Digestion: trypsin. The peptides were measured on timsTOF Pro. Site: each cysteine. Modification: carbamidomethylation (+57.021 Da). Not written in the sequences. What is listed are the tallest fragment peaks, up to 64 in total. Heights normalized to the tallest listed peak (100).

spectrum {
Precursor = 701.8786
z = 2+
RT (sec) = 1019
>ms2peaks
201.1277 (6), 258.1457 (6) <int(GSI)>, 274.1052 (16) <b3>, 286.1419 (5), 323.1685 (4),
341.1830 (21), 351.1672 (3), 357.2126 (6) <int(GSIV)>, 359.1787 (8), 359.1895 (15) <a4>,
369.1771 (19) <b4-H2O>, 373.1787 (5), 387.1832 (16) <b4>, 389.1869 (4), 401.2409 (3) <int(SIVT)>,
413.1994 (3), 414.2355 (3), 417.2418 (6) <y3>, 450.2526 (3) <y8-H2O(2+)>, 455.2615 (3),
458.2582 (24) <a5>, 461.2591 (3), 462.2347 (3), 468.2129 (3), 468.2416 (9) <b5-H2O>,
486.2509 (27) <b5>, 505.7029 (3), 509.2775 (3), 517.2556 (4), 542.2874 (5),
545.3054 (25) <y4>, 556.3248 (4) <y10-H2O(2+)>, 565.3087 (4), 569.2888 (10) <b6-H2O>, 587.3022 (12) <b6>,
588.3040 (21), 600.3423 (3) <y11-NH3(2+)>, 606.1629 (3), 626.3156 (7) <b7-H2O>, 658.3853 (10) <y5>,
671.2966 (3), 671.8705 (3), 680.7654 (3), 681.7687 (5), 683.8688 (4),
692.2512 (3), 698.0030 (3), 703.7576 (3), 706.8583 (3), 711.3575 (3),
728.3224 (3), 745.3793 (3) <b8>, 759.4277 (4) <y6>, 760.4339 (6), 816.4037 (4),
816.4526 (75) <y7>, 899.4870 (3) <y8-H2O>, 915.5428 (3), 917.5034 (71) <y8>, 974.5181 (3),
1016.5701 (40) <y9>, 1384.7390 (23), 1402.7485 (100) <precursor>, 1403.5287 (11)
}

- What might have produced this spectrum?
    EGSIVTGTIQEIR: 99%

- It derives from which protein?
  30S ribosomal protein S1 (Amuc_0247, B2UME1), residues 19 to 31.

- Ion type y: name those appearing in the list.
  y3, y4, y5, y6, y7, y8 and y9.

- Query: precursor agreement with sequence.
  Using the theoretical m/z of 701.8805, one obtains an error of -2.6 ppm.

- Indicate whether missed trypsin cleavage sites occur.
  There are none.